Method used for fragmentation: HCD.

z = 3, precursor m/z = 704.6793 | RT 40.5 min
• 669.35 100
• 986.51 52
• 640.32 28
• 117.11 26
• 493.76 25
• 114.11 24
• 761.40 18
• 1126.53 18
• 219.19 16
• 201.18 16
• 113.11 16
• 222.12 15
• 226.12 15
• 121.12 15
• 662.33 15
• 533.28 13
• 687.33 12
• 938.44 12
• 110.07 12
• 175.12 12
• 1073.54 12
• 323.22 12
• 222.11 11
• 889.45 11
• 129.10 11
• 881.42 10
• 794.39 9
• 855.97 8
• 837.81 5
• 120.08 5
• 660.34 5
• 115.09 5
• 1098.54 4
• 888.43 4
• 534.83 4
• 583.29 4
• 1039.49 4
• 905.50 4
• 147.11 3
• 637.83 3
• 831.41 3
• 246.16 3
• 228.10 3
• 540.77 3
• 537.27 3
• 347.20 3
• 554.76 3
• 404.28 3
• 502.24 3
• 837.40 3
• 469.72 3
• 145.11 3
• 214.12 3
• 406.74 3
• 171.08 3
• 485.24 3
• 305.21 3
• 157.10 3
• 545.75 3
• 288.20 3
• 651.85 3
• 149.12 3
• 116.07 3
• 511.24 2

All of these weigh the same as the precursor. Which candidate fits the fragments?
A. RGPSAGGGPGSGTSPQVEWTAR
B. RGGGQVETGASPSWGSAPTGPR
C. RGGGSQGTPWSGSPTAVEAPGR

Candidate A.

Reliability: 99%
Marked peaks:
175.12: y1
246.16: y2
347.20: y3
469.72: b12^2
485.24: y8-NH3^2
493.76: y8^2
511.24: b13-H2O^2
533.28: y4
537.27: y9^2
554.76: b14-H2O^2
583.29: b7
640.32: b8
662.33: y5
761.40: y6
794.39: b10
881.42: b11
889.45: y7
938.44: b12
986.51: y8
1039.49: b13
1073.54: y9
1098.54: a14
1126.53: b14